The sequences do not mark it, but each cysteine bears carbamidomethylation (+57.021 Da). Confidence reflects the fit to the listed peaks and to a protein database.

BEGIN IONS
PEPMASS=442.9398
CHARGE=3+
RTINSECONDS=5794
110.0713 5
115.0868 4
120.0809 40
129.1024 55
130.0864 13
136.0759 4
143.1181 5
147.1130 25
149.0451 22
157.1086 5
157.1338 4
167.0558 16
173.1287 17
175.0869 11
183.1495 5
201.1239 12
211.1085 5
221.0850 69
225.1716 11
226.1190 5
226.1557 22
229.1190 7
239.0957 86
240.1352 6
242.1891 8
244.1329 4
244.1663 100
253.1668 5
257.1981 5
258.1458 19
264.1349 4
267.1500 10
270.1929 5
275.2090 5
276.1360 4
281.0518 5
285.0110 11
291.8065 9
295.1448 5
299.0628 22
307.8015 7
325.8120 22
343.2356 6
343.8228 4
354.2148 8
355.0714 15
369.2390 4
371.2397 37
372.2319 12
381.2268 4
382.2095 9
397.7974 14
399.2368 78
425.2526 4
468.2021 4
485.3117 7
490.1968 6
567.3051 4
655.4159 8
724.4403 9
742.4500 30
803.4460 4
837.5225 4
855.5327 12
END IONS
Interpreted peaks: none
Putative IDs: no reliable match

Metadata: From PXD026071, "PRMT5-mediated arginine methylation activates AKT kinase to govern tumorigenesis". The sample comes from Homo sapiens. Recorded for this sample: strain: HEK293T; material: cells; genotype: HA-AKT1 overexpression; time: 48 h post transfection; extract: HA immunoprecipitation, AKT1 gel band. Digestion enzyme: trypsin. Instrument = Orbitrap Fusion Lumos; fragmentation = HCD.